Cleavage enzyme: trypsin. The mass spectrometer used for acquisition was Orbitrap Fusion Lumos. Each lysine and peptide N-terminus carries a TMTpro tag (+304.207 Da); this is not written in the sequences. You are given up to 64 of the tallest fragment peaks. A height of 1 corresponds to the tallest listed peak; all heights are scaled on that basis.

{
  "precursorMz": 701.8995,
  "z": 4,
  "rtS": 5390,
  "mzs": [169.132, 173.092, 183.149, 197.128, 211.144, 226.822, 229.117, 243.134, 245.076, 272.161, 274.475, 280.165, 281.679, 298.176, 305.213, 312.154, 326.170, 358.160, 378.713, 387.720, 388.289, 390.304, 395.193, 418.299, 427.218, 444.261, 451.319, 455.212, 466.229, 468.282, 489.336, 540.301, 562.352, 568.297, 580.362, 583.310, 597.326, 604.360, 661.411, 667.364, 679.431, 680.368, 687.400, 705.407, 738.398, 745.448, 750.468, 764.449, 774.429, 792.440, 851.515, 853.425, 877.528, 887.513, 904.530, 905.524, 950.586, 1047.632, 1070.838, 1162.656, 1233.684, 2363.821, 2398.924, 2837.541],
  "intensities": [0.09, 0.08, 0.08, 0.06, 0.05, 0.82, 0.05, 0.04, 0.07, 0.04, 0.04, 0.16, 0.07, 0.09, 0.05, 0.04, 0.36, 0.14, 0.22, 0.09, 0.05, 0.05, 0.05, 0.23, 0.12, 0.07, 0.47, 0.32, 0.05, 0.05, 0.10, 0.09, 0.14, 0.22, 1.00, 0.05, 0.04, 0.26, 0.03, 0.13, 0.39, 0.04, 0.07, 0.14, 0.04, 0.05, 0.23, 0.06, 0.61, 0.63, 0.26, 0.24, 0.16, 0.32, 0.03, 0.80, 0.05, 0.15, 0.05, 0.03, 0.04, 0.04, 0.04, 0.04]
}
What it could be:
* IADTSLPLDELVADPVTAVEK, almost certain, 99%
Modifications: only the fixed ones
Formula: C113[13C]14H212N24[15N]4O41
Explained intensity: 79%
Cleavages seen: 15 of 20
Neutral mass: 2803.569 Da
Order taken from the database: P7-V12
Interpreted peaks:
| m/z | ion |
|---|---|
| 580.362 | y2 |
| 905.524 | b6 |
| 792.440 | b5 |
| 774.429 | b5-H2O |
| 451.319 | y1 |
| 679.431 | y3 |
| 326.170 | int PLD |
| 455.212 | int PLDE |
| 887.513 | b6-H2O |
| 851.515 | y5 |
| 604.360 | b3 |
| 418.299 | b1 |
| 750.468 | y4 |
| 568.297 | int PLDEL |
| 280.165 | int SLP-H2O |
| 877.528 | a6 |
| 1047.632 | y7 |
| 358.160 | int LDE |
| 562.352 | y2-H2O |
| 705.407 | b4 |
| 667.364 | int PLDELV |
| 489.336 | b2 |
| 298.176 | int SLP |
| 169.132 | int PV-CO |
| 183.149 | int LP-CO |
| 173.092 | int TA |
| 281.679 | y2-H2O^2 |
| 245.076 | int DE |
| 687.400 | b4-H2O |
| 764.449 | a5 |
| 197.128 | int PV |
| 229.117 | int LD |
| 390.304 | a1 |
| 211.144 | int LP |
| 305.213 | tag ion |
| 468.282 | int PVTAV |
| 950.586 | y6 |
| 312.154 | int DPV |
| 272.161 | int VTA |
| 243.134 | int EL |
| 597.326 | int PVTAVE |
| 1233.684 | y9 |
| 661.411 | y3-H2O |
| 1162.656 | y8 |